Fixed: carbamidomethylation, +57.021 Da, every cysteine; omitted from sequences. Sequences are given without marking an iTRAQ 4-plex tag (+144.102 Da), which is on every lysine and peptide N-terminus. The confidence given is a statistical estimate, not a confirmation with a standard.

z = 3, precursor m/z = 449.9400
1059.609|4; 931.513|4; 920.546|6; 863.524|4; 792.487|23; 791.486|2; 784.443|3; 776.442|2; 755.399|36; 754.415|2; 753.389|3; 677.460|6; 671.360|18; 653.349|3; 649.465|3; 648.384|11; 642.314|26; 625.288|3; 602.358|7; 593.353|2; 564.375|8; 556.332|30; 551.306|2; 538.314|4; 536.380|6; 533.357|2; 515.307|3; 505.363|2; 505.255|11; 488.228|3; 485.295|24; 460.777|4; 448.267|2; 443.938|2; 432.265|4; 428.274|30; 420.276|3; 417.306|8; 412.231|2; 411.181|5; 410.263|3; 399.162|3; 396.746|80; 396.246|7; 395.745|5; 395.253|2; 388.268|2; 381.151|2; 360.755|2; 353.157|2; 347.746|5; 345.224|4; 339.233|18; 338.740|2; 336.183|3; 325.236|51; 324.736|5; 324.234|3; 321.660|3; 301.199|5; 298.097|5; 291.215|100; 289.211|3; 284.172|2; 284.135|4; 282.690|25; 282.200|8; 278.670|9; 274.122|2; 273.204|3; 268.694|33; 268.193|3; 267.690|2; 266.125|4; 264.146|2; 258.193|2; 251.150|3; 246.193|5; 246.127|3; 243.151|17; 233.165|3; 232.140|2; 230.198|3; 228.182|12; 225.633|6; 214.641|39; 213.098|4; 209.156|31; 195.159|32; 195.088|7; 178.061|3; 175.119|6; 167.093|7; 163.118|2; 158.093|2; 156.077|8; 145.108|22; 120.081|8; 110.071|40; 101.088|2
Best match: KFLDAGHK, 0.99
Formula: C54[13C]9H102N15[15N]3O14
Share of listed intensity explained: 60%
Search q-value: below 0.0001
Residues whose order the peaks leave open: none
Annotated peaks:
110.071  H immonium
120.081  F immonium
145.108  tag ion
167.093  int. GH-CO
195.088  int. GH
209.156  b1^2+
214.641  y2^2+
243.151  y3^2+
266.125  int. AGH
273.204  y1-H2O
278.670  y4^2+
282.690  b2^2+
291.215  y1
336.183  y5^2+
339.233  b3^2+
381.151  int. DAGH
396.746  b4^2+
410.263  y2-H2O
417.306  b1
428.274  y2
432.265  b5^2+
443.938  parent-H2O^3+
460.777  b6^2+
485.295  y3
536.380  a2
556.332  y4
564.375  b2
649.465  a3
653.349  y5-H2O
671.360  y5
677.460  b3
784.443  y6
792.487  b4
863.524  b5
920.546  b6
931.513  y7

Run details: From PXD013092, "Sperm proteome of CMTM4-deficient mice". Origin (species): Mus musculus. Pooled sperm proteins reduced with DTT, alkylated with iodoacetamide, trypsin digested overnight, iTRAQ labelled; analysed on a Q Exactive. Conditions of this sample: material: sperm; itraq mix: Cmtm4 knockout and wild type. Proteins were subjected to digestion with trypsin. Acquisition instrument: Q Exactive.